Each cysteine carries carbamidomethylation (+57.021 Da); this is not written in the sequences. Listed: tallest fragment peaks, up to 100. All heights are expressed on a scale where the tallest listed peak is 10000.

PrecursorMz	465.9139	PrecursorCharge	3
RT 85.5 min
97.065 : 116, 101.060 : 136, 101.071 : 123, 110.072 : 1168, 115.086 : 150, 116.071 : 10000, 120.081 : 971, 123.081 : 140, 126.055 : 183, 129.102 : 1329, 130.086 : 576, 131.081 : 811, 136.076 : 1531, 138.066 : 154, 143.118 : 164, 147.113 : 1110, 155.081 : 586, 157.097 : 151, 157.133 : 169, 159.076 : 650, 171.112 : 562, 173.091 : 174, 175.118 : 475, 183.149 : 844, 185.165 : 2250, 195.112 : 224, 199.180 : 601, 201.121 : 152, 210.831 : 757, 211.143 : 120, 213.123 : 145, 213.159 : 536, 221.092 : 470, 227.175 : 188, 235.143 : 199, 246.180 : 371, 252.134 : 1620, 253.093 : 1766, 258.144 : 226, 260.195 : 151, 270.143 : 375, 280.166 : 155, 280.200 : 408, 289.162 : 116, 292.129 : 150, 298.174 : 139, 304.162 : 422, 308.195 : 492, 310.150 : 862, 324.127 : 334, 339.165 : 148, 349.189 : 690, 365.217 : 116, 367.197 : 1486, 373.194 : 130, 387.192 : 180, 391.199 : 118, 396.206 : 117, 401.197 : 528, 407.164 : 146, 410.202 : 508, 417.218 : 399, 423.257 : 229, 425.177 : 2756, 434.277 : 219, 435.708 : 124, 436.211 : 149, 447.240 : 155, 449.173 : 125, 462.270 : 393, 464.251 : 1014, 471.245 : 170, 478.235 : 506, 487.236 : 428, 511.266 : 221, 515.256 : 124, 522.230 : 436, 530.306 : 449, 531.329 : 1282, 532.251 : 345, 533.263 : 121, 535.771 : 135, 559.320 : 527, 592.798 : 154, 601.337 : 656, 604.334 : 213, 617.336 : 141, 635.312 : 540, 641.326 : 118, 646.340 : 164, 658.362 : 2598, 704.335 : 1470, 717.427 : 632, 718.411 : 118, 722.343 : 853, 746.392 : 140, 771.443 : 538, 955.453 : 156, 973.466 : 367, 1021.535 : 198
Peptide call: TAHDPISPPGPPIP
Probability correct: 0.99
Modified residues: none; Theoretical neutral mass: 1394.7194 Da; Error: +0.3 ppm; Explained intensity: 44%; Backbone bonds with an ion: 10 of 13; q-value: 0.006; Termini: one end was not made by the enzyme
Fragment annotation: 110.072 H immonium, 116.071 y1, 155.081 b2-H2O, 173.091 b2, 211.143 y2-H2O, 252.134 internal-PPG, 280.166 internal-PIS-H2O, 298.174 internal-PIS, 308.195 y3-H2O, 310.150 b3, 324.127 internal-AHD, 339.165 internal-SPPG, 365.217 internal-GPPI, 401.197 b8-H2O^2, 407.164 b4-H2O, 410.202 b8^2, 423.257 y4, 425.177 b4, 462.270 internal-PGPPI, 478.235 b10-H2O^2, 487.236 b10^2, 522.230 b5, 535.771 b11^2, 559.320 internal-PPGPPI, 635.312 b6, 704.335 b7-H2O, 722.343 b7, 955.453 b10-H2O, 973.466 b10

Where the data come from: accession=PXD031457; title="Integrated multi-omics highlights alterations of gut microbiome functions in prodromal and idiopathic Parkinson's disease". The peptides result from digestion with trypsin. Acquisition instrument: Q Exactive HF.